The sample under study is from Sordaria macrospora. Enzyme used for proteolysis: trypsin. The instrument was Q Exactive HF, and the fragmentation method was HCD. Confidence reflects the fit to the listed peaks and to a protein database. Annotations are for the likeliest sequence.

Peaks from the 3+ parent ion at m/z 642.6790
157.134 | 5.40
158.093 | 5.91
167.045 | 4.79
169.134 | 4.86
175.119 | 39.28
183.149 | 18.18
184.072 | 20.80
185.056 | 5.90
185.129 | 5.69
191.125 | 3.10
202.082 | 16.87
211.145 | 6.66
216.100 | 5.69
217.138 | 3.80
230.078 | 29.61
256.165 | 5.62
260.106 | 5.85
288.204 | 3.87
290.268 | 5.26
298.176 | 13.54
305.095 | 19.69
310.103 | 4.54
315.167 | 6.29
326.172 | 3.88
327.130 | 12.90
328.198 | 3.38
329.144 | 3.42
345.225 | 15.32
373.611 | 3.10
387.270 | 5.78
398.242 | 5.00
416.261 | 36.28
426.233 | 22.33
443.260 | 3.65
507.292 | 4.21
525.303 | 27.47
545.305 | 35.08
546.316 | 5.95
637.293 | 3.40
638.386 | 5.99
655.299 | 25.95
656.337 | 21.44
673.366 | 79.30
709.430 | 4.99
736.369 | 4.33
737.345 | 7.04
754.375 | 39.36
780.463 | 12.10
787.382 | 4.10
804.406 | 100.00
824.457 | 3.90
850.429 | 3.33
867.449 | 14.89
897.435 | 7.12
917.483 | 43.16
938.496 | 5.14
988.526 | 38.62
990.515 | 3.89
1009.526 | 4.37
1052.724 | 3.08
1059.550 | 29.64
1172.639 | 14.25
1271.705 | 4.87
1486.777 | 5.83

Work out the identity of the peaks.
y1 +R = 175.119 | y2 +L = 288.204 | y3 +G = 345.225 | y4 +A = 416.261 | y5 +E = 545.305 | y6 +Q = 673.366 | y7 +M = 804.406 | y8 +I = 917.483 | y9 +A = 988.526 | y10 +A = 1059.550 | y11 +I = 1172.639 | y12 +V = 1271.705 | b2 +ND = 230.078 | b3 +P = 327.130 | b7 = 655.299 | b8 +V = 754.375 | b9 +I = 867.449 | b10 +A = 938.496 | b11 +A = 1009.526 | y1-NH3 = 158.093 | y3-NH3 = 328.198 | y6-NH3 = 656.337 | y7-NH3 = 787.382 | b3-NH3 = 310.103 | b7-H2O = 637.293 | b8-H2O = 736.369 | b8-NH3 = 737.345 | b9-NH3 = 850.429 | a2 = 202.082 | int. IA-CO = 157.134 | int. PL-CO = 183.149 | int. IA = 185.129 | int. PL = 211.145 | int. SGA = 216.100 | int. IAA = 256.165 | int. MQ = 260.106 | int. PLS = 298.176 | int. SGAV = 315.167 | int. DPL = 326.172 | int. QEA = 329.144 | int. PLSGA = 426.233 | int. PLSGAV = 525.303

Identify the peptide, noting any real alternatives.
NDPLSGAVIAAIMQEAGLR
Estimated confidence: 99%

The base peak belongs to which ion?
m/z 804.406: y7, the last 7 residues (MQEAGLR), charge 1+.